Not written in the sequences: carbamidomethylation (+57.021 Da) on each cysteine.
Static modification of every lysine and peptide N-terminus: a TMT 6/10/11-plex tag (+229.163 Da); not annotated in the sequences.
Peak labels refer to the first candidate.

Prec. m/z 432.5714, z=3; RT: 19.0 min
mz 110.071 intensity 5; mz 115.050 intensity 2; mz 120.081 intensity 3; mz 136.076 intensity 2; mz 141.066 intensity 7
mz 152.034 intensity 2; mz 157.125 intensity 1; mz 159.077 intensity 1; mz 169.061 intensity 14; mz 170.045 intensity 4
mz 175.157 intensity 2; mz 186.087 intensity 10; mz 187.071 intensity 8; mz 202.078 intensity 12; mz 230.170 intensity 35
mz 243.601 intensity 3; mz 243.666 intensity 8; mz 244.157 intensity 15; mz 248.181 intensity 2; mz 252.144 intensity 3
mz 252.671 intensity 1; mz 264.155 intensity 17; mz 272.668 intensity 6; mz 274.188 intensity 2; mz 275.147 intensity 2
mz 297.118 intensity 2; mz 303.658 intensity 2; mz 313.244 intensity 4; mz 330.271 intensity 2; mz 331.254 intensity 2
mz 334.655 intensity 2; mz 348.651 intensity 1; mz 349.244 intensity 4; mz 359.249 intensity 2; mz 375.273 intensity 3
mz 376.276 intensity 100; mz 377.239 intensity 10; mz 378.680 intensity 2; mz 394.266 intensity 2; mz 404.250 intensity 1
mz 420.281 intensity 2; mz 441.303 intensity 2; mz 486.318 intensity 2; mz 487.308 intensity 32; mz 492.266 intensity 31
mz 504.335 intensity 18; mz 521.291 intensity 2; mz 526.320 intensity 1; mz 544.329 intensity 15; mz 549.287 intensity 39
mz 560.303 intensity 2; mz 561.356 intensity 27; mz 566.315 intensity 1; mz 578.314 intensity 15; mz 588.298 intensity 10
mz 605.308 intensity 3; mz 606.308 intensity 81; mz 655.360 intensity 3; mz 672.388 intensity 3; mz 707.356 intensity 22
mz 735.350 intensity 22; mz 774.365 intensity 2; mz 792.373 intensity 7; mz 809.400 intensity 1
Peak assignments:
376.28  y1
504.34  y2
252.67  y2++
561.36  y3
377.24  b1
492.27  b2
549.29  b3
606.31  b4
735.35  b5
792.37  b6
359.25  y1-NH3
487.31  y2-NH3
244.16  y2-NH3++
544.33  y3-NH3
272.67  y3-NH3++
672.39  y4-H2O
588.30  b4-H2O
774.37  b6-H2O
349.24  a1
521.29  a3
578.31  a4
707.36  a5
115.05  int. GG
159.08  int. GE-CO
169.06  int. GE-H2O
186.09  int. GQ
187.07  int. GE
120.08  Imm-F
230.17  cleaved tag
Putative peptide: FN(deam)GGEGQK
Chance of being right: 99%
Monoisotopic mass: 1294.6923 Da
Error: +0.0 ppm
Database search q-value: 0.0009
Precursor neutral mass: 1294.692 Da
Residues the ladder does not order: none

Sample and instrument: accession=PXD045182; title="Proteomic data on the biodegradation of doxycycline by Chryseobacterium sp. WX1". The sample was prepared from Chryseobacterium sp. P567. Sample conditions: strain: WX1; material: cells; time: 24 h; medium: doxycycline degradation medium. The digesting enzyme was trypsin. Mass spectrometer: Orbitrap Exploris 480. Fragmentation method: HCD.